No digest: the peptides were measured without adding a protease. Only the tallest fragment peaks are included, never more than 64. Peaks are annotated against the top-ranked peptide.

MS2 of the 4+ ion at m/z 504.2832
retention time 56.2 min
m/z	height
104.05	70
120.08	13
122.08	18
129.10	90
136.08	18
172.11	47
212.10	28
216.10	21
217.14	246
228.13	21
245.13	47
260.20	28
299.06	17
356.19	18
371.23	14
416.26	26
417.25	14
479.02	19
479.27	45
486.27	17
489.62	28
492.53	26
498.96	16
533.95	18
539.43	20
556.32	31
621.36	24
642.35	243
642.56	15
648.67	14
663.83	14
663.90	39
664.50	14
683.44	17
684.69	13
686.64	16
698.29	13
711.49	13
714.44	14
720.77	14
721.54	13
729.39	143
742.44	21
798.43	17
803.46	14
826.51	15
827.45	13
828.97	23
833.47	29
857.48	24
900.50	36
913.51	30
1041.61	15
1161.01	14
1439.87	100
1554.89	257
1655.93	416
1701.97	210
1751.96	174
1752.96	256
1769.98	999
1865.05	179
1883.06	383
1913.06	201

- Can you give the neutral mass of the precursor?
  From (m/z − 1.00728) × 4 we get 2013.104 Da.

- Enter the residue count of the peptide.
  Number of residues: 17.

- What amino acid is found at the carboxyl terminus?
  Residue: arginine (R).

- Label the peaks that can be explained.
  416.26 is y3 +IQR, 642.35 is y5 +PE, 729.39 is y6 +S, 857.48 is y7 +K, 663.90 is y11 2+, 1439.87 is y12 +L, 1554.89 is y13 +D, 1655.93 is y14 +T, 1769.98 is y15 +N, 1883.06 is y16 +L, 245.13 is b2 +ML, 356.19 is y6-H2O 2+, 1751.96 is y15-H2O, 1752.96 is y15-NH3, 1865.05 is y16-H2O, 217.14 is a2, 216.10 is int. NT, 228.13 is int. LN, 104.05 is Imm-M

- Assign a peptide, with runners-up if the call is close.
  * MLNTDLSRILKSPEIQR (confidence 0.99)